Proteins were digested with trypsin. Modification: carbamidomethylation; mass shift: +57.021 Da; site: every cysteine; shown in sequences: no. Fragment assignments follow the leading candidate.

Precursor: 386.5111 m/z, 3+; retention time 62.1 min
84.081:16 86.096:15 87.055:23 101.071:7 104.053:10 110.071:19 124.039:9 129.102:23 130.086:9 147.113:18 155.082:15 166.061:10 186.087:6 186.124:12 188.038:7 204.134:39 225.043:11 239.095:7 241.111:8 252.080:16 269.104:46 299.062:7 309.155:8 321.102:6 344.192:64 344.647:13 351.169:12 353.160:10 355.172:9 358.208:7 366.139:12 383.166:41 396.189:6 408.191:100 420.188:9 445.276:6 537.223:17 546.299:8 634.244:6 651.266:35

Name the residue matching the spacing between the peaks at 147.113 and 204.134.
The match is glycine (G): gap 57.021, residue mass 57.021.

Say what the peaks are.
147.113 y1+ +K, 204.134 y2+ +G, 351.169 y3+ +M(ox), 408.191 y4+ +G, 269.104 b2+ +MH, 537.223 b5+ +PGN, 651.266 b6+ +N, 129.102 y1-H2O+, 130.086 y1-NH3+, 186.124 y2-H2O+, 344.192 y4-CH4SO+, 634.244 b6-NH3+, 241.111 a2+, 155.082 int(PG), 383.166 int(PGNN), 84.081 immonium K-NH3, 87.055 immonium N, 104.053 immonium M, 110.071 immonium H

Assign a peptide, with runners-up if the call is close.
- MHPGNNVGM(ox)GK, probability 99%

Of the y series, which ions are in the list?
y1, y2, y3 and y4.